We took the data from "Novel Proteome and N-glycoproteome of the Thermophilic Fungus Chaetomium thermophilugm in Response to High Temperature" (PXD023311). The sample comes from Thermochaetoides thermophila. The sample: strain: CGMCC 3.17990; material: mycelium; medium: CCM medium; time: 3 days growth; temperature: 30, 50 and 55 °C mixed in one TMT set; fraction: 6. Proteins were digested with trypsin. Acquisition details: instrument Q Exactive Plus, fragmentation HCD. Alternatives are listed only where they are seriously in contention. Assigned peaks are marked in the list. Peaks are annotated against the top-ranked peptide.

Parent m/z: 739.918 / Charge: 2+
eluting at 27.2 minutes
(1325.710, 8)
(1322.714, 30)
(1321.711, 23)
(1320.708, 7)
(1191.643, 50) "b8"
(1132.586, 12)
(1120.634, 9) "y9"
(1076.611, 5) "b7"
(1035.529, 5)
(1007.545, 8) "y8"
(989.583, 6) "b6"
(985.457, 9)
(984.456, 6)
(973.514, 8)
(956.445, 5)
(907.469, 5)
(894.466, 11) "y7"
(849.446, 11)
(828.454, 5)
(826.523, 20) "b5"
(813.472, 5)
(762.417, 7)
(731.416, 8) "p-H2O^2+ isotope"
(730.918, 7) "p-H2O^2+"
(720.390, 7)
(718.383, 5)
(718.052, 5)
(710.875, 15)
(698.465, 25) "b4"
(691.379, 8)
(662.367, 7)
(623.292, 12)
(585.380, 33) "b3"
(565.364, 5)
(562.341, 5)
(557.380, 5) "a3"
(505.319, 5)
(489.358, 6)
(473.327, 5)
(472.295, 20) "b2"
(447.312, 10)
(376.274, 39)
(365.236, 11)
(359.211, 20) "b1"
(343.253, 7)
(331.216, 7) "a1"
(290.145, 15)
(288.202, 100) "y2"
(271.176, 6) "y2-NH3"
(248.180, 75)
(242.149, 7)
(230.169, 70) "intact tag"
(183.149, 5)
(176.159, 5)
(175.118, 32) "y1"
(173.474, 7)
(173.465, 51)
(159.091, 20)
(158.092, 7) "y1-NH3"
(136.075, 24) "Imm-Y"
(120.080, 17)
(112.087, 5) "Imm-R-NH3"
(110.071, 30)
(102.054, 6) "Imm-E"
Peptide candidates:
  [TMT6plex]-ELLIQYSDIR, 90%
Modified residues: a TMT 6/10/11-plex tag on the N-terminus
Formula: C64[13C]4H112N15[15N]O20
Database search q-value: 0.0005
Species: Chaetomium thermophilum